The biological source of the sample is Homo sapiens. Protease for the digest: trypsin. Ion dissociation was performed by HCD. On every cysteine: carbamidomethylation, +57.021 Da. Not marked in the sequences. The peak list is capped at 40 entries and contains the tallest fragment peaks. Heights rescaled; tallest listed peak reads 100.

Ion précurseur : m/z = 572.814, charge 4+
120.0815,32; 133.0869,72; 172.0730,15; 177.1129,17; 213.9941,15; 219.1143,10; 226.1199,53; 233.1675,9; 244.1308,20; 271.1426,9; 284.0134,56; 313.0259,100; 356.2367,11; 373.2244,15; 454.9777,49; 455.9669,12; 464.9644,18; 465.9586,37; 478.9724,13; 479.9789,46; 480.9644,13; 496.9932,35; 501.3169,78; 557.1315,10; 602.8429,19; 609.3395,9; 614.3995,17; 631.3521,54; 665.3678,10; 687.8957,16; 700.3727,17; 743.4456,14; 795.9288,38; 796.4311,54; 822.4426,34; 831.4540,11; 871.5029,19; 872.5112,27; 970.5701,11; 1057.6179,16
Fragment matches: y4 = 501.3169, y11++ = 631.3521, y14++ iso1 = 796.4311, b3-H2O = 226.1199, y14++ = 795.9288, y15-H2O++ = 822.4426, imm(F) = 120.0815, b3 = 244.1308, y7 = 871.5029, y10++ = 602.8429, y5 = 614.3995, y12++ = 687.8957, y9 = 1057.6179, y6 = 743.4456, y8 = 970.5701, y15++ = 831.4540, b7-H2O = 609.3395, internal-VGN = 271.1426
Possible peptides:
1. GSVVGNLATDLGFSVQELPTRK [very high]
Mods: none | Calculated monoisotopic mass: 2287.2172 Da | Matched intensity: 45% | Bond coverage: 12 of 21 | Stretches of unproven order: G1-V3, V4-L7, T9-D10, P19-K22